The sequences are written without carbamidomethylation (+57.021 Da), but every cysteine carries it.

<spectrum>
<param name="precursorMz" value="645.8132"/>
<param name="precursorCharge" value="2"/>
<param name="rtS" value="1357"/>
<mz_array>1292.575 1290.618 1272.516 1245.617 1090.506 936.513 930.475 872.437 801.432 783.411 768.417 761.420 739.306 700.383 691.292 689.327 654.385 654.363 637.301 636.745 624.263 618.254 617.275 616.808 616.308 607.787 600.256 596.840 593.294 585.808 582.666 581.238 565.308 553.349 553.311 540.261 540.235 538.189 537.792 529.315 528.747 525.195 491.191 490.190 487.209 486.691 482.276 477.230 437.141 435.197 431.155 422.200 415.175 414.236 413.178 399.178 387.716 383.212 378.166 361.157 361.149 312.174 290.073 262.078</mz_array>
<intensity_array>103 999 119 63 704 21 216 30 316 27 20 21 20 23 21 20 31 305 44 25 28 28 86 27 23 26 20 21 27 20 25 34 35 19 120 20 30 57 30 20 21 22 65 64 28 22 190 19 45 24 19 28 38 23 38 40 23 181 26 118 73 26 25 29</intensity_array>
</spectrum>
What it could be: {"SICEFTAVAHR": "99%"}
Chemical formula: C55H87N17O17S
Theoretical neutral mass: 1289.6187 Da
Matched intensity: 68%
Precursor neutral mass: 1289.612 Da
Interpreted peaks: 312.174: y2 | 361.157: b3 | 378.166: internal-EFT | 383.212: y3 | 482.276: y4 | 490.190: b4 | 538.189: internal-CEFT | 553.311: y5 | 593.294: y10-H2O++ | 637.301: prec-NH3++ | 654.363: y6 | 783.411: y7-H2O | 801.432: y7 | 930.475: y8 | 1090.506: y9 | 1290.618: prec

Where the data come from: Protease for the digest: trypsin.